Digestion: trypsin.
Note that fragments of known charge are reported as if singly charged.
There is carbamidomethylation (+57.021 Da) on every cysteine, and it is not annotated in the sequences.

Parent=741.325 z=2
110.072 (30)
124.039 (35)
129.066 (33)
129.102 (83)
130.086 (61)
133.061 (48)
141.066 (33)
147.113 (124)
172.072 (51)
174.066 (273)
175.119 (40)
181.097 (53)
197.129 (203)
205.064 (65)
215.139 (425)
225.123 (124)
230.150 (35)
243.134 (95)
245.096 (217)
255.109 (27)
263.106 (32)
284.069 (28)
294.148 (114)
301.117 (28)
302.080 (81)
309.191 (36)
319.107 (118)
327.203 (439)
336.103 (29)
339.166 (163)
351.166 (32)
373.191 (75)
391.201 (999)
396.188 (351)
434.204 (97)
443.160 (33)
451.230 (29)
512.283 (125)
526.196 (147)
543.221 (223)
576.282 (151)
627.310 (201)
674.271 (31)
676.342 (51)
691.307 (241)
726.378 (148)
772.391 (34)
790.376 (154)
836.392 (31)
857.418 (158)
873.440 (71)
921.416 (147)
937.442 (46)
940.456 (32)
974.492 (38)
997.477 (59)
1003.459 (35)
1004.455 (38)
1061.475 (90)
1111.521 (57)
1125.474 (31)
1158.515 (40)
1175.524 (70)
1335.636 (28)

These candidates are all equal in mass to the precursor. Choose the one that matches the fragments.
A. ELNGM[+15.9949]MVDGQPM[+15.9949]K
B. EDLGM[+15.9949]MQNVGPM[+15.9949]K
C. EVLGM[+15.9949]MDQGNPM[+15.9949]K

Answer: A
Matched b and y ions stand at 9 for A, 3 for B and 3 for C.

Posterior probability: 99%
Annotated peaks: y1-18 (129.102); y1-17 (130.086); y1 (147.113); int. NG (172.072); int. GM[+15.9949] (205.064); a2 (215.139); b2-18 (225.123); y2-64 (230.150); b2 (243.134); int. PM[+15.9949] (245.096); y2 (294.148); int. DGQ (301.117); int. NGM[+15.9949] (319.107); y3-64 (327.203); int. GM[+15.9949]M (336.103); b3-18 (339.166); y3-18 (373.191); y3 (391.201); b4-18 (396.188); y5-64 (512.283); b5-18 (543.221); y5 (576.282); y6-64 (627.310); y6 (691.307); y7-64 (726.378); y7 (790.376); y8-64 (857.418); y8 (921.416); y9-64 (1004.455); y10-64 (1061.475); y10 (1125.474); y11-64 (1175.524)